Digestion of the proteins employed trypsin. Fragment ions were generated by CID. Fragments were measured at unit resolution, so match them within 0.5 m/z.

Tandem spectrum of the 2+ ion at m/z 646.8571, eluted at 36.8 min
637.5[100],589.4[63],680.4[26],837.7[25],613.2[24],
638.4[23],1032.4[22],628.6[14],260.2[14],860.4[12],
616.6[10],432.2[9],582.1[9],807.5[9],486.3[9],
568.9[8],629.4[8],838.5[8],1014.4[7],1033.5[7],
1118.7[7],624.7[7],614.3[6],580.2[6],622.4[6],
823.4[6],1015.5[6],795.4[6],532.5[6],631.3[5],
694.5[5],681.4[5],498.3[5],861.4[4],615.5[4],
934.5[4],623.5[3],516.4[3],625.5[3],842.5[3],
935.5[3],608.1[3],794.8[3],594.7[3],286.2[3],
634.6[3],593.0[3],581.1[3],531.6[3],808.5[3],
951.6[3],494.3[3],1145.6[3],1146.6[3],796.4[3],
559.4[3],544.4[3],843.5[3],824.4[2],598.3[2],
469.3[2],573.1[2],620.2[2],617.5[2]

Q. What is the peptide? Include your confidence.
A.
* DIIRDGHPTLR	very strong, 99%

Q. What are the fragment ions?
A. 637.5 [precursor-H2O²⁺]; 589.4 [y10²⁺]; 680.4 [y6]; 613.2 [b5]; 807.5 [b7]; 486.3 [y4]; 1118.7 [b10]; 614.3 [b5 isotope]; 795.4 [y7]; 681.4 [y6 isotope]; 498.3 [b4]; 934.5 [y8-NH3]; 808.5 [b7 isotope]; 951.6 [y8]; 796.4 [y7 isotope]; 469.3 [y4-NH3]

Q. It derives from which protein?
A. Peptide deformylase (def, P68826), residues 6 to 16 (shared; other genes: 2).

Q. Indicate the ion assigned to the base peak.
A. The signal at m/z 637.5 is annotated precursor-H2O²⁺: the whole peptide after loss of water.

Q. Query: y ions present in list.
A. y4, y6, y7, y8 and y10.

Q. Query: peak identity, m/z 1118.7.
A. Peak at m/z 1118.7, assigned b10: the first 10 residues (DIIRDGHPTL), charge 1+.